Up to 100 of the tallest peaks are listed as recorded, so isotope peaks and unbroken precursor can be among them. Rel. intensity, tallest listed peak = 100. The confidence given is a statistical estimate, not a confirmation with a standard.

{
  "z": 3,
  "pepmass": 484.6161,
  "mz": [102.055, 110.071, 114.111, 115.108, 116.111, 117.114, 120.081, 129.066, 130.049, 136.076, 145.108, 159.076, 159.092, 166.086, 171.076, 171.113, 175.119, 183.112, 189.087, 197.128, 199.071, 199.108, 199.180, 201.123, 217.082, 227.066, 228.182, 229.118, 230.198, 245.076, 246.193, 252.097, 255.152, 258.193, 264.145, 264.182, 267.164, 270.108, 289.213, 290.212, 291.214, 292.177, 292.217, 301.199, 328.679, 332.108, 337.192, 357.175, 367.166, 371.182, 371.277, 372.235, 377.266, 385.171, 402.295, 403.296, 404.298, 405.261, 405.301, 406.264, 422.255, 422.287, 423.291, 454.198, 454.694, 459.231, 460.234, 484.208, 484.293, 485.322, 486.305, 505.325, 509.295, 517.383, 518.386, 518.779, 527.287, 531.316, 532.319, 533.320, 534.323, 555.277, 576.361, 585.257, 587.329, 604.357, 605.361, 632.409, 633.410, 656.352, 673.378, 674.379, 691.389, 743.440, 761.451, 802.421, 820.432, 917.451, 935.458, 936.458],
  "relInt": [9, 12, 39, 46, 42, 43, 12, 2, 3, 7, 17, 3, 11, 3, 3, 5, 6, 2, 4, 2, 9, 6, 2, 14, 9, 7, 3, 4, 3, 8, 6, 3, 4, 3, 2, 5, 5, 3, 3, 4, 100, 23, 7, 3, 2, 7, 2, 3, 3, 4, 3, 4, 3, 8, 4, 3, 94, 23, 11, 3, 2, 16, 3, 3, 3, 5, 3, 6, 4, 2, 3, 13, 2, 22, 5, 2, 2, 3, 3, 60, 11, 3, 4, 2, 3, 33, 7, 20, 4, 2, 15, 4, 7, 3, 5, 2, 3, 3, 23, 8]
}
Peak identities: 291.21 y1 +K[iTRAQ4plex], 404.30 y2 +L, 517.38 y3 +L, 632.41 y4 +D, 761.45 y5 +E, 292.18 b1 +[iTRAQ4plex]-F, 405.26 b2 +L, 533.32 b3 +Q, 604.36 b4 +A, 691.39 b5 +S, 820.43 b6 +E, 935.46 b7 +D, 743.44 y5-H2O, 587.33 b4-NH3, 673.38 b5-H2O, 802.42 b6-H2O, 917.45 b7-H2O, 264.18 a1, 377.27 a2, 505.33 a3, 576.36 a4, 159.08 internal AS, 189.09 internal SE-CO, 199.07 internal SE-H2O, 201.12 internal DL-CO, 217.08 internal SE, 227.07 internal ED-H2O, 229.12 internal DL, 245.08 internal ED, 332.11 internal SED, 102.06 imm E, 120.08 imm F, 145.11 cleaved tag, 114.11 reporter, 115.11 reporter, 116.11 reporter, 117.11 reporter, 292.22 y1 13C, 405.30 y2 13C, 406.26 b2 13C, 518.39 y3 13C, 534.32 b3 13C, 605.36 b4 13C, 633.41 y4 13C, 674.38 b5-H2O 13C, 936.46 b7 13C
Proposed peptide: [iTRAQ4plex]-FLQASEDLLK[iTRAQ4plex], 99%
Modified residues: an iTRAQ 4-plex tag on the N-terminus and an iTRAQ 4-plex tag on K10
Formula: C61[13C]6H110N14[15N]2O19
Intensity explained: 79%
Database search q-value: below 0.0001
Measured neutral mass: 1450.826 Da

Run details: Sample species: Mus musculus. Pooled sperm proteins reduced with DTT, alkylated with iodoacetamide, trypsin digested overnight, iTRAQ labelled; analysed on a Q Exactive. Recorded for this sample: material: sperm; itraq mix: Cmtm4 knockout and wild type. Protease used: trypsin. The spectra were recorded on Q Exactive.